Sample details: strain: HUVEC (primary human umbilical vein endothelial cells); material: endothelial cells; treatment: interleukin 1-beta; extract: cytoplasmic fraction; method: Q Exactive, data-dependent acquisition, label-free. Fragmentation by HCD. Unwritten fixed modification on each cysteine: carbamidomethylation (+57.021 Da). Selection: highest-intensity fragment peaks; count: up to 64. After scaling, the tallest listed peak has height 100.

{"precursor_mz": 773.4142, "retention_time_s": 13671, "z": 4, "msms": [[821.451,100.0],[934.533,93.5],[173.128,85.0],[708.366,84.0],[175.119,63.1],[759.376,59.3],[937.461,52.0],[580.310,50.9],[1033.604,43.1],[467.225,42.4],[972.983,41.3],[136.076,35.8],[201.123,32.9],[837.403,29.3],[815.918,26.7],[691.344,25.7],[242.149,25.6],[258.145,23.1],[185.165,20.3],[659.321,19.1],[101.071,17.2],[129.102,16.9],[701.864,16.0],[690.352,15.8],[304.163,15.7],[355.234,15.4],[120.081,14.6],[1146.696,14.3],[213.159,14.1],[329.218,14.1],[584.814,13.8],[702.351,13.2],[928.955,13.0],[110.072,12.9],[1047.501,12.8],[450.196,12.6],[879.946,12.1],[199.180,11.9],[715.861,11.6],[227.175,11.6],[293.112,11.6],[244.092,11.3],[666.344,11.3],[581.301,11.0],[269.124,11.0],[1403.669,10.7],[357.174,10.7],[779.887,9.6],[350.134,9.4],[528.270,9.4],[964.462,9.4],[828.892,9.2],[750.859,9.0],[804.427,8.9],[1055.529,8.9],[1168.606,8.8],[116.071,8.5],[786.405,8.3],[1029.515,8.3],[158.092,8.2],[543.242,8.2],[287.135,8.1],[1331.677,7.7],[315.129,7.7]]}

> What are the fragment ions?
175.119: y1 +R | 304.163: y2 +E | 467.225: y3 +Y | 580.310: y4 +L | 708.366: y5 +Q | 821.451: y6 +L | 934.533: y7 +I | 1033.604: y8 +V | 1146.696: y9 +L | 201.123: b2 +SL | 258.145: b3 +G | 804.427: b8 | 1055.529: b10 +NH | 528.270: b10^2+ | 1168.606: b11 +L | 584.814: b11^2+ | 1331.677: b12 +Y | 666.344: b12^2+ | 701.864: b13^2+ +A | 759.376: b14^2+ +D | 815.918: b15^2+ +L | 879.946: b16^2+ +Q | 937.461: b17^2+ +D | 972.983: b18^2+ +A | 1029.515: b19^2+ +L | 158.092: y1-NH3 | 287.135: y2-NH3 | 450.196: y3-NH3 | 690.352: y5-H2O | 691.344: y5-NH3 | 750.859: b14-NH3^2+ | 928.955: b17-NH3^2+ | 964.462: b18-NH3^2+ | 173.128: a2 | 185.165: internal-LV-CO | 199.180: internal-IL-CO | 213.159: internal-LV | 227.175: internal-IL | 242.149: internal-LQ | 244.092: internal-QD | 293.112: internal-YE | 315.129: internal-QDA | 350.134: internal-YAD | 355.234: internal-ILQ | 357.174: internal-DLQ | 101.071: imm. Q | 110.072: imm. H | 136.076: imm. Y

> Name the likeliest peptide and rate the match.
SLGVNPHVNHLYADLQDALVILQLYER
Confidence: 99%
Not ruled out: none in contention

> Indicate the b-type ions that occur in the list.
b2, b3, b8, b10, b11, b12, b13, b14, b15, b16, b17, b18 and b19.

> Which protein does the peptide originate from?
Plastin-3 (PLS3, P13797), residues 409 to 435.

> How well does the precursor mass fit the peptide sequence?
The error is -0.7 ppm relative to the theoretical m/z of 773.4147.

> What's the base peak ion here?
The signal at m/z 821.451 is annotated y6: the last 6 residues (LQLYER), charge 1+.